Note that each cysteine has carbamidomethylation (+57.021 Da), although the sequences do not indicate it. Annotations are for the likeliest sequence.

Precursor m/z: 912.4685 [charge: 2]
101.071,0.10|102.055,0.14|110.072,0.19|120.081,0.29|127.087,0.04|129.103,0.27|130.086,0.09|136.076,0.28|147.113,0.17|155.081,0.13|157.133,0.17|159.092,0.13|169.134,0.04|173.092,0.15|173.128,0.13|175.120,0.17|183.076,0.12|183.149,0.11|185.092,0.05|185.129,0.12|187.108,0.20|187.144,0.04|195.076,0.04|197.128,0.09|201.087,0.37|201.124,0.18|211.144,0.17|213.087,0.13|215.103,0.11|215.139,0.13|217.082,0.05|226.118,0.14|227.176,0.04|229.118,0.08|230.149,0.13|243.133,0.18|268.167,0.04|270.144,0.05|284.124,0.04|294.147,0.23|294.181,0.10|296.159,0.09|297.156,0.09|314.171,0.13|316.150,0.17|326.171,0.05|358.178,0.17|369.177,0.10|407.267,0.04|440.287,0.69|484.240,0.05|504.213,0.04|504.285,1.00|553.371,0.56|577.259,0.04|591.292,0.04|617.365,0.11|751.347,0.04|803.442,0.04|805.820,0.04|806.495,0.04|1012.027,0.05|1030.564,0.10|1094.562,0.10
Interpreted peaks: y1 +K = 147.113 | y2 +M(ox) = 294.147 | y4 +PL = 504.285 | y5 +L = 617.365 | y6 +W = 803.442 | y9 +GYA = 1094.562 | b2 +EA = 201.087 | b3 +L = 314.171 | y1-18 = 129.103 | y1-17 = 130.086 | y2-64 = 230.149 | y4-64 = 440.287 | y5-64 = 553.371 | y9-64 = 1030.564 | b2-18 = 183.076 | b3-18 = 296.159 | a1 = 102.055 | a2 = 173.092 | internal PLM(ox) = 358.178 | Y immonium = 136.076 | W immonium = 159.092
What it could be:
* EALETSVGYAWLPLM(ox)K, probability 0.99
Calculated monoisotopic mass: 1822.9175 Da | Explained intensity: 55% | Taxon: Homo sapiens | Residues whose order the peaks leave open: E1-A2, E4-V7, G8-A10, P13-L14

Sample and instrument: The sample material stems from Homo sapiens. Experimental condition: material: peripheral blood mononuclear cells; treatment: inflammatory stimulation; extract: nuclear proteins; method: Q Exactive LC-MS/MS. Proteins were subjected to digestion with trypsin. The experiment used HCD for fragmentation.